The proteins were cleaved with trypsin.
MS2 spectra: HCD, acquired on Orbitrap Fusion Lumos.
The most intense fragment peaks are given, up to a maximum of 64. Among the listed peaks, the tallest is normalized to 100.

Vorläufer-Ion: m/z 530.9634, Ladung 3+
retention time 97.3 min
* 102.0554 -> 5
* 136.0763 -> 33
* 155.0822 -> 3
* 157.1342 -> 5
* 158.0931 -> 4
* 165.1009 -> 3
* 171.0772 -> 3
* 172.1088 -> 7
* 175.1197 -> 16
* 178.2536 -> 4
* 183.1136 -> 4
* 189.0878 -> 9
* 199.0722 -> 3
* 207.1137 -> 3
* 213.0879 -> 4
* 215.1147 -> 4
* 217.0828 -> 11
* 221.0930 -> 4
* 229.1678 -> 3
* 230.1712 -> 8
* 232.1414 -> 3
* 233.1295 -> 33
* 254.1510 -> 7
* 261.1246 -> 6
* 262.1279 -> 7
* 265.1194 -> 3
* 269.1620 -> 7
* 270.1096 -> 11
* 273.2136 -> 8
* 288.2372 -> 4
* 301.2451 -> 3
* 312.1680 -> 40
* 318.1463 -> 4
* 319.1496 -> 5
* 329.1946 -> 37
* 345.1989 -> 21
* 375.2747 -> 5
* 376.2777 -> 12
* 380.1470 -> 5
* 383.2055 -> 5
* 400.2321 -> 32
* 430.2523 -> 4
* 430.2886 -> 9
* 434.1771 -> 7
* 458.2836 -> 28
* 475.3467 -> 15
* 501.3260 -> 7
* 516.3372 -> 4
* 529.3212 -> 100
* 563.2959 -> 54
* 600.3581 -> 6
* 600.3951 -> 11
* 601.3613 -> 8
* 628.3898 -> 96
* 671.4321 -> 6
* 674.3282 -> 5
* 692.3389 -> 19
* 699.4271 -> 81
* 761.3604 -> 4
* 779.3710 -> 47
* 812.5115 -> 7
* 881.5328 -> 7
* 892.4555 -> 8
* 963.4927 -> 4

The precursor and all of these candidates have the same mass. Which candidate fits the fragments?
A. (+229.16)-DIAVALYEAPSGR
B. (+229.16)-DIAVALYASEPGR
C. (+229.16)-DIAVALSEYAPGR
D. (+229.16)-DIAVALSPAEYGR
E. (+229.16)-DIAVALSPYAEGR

Candidate C, (+229.16)-DIAVALSEYAPGR. A count of matched b and y ions gives 11 for A, 13 for B, 16 for C, 12 for D and 12 for E.

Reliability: 99%
Fragment ions: 175.1197 = y1 +R | 232.1414 = y2 +G | 329.1946 = y3 +P | 165.1009 = y3 2+ | 400.2321 = y4 +A | 563.2959 = y5 +Y | 692.3389 = y6 +E | 779.3710 = y7 +S | 892.4555 = y8 +L | 963.4927 = y9 +A | 345.1989 = b1 +(+229.16)-D | 458.2836 = b2 +I | 529.3212 = b3 +A | 628.3898 = b4 +V | 699.4271 = b5 +A | 812.5115 = b6 +L | 158.0931 = y1-NH3 | 215.1147 = y2-NH3 | 312.1680 = y3-NH3 | 383.2055 = y4-NH3 | 674.3282 = y6-H2O | 761.3604 = y7-H2O | 881.5328 = b7-H2O | 430.2886 = a2 | 501.3260 = a3 | 600.3951 = a4 | 671.4321 = a5 | 155.0822 = int. PG | 189.0878 = int. SE-CO | 199.0722 = int. SE-H2O | 217.0828 = int. SE | 380.1470 = int. SEY | 102.0554 = imm. E | 136.0763 = imm. Y | 230.1712 = intact tag